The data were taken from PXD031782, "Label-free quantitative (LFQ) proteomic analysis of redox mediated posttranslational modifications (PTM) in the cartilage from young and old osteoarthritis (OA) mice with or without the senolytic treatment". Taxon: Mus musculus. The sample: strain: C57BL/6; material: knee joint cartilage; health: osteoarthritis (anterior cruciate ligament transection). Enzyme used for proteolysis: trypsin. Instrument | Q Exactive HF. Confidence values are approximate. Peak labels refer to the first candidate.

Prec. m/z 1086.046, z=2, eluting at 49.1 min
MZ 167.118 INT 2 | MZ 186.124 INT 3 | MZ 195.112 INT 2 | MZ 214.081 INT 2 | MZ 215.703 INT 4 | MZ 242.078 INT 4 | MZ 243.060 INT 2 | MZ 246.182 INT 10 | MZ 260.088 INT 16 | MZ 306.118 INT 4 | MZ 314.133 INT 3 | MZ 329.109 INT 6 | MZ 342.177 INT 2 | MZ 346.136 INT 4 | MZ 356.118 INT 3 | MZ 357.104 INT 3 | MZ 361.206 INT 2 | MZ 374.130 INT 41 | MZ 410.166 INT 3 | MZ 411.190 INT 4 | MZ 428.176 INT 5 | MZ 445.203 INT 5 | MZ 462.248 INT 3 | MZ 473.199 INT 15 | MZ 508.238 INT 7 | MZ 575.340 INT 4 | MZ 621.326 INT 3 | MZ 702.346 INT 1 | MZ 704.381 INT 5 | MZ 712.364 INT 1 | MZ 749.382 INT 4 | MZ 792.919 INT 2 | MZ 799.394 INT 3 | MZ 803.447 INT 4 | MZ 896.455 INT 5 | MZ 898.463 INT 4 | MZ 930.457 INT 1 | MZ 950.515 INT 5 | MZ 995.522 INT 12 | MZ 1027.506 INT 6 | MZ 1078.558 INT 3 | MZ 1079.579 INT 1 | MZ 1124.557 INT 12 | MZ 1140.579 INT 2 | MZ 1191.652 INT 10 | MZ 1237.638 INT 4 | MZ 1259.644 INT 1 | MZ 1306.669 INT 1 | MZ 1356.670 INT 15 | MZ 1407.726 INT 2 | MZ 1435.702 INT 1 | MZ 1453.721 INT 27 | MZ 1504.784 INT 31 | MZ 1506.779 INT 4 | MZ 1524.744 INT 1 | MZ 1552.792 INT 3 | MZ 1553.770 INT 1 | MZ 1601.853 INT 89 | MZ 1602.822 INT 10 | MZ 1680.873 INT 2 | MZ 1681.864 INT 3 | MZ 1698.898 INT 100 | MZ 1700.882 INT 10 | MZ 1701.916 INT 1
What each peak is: y2 +VK 246.182 | y3 +D 361.206 | y4 +T 462.248 | y5 +L 575.340 | y6 +E 704.381 | y7 +V 803.447 | y8 +F 950.515 | y9 +Q 1078.558 | y10 +L 1191.652 | y11 +D 1306.669 | y12 +T 1407.726 | y13 +P 1504.784 | y14 +P 1601.853 | y15 +P 1698.898 | b2 +[Carbamidomethyl]-SD 260.088 | b3 +N 374.130 | b4 +V 473.199 | y14-NH3++ 792.919 | y15-H2O 1680.873 | y15-NH3 1681.864 | b2-H2O 242.078 | b3-H2O 356.118 | b3-NH3 357.104 | a3 346.136 | a4 445.203 | internal-PP-CO 167.118 | internal-PP 195.112 | internal-PTD 314.133 | internal-PPPTD 508.238 | internal-PPPTDL 621.326 | internal-PTDLQF 702.346
Best candidate: [Carbamidomethyl]-SDNVPPPTDLQFVELTDVK (favoured)
Observed mass: 2170.077 Da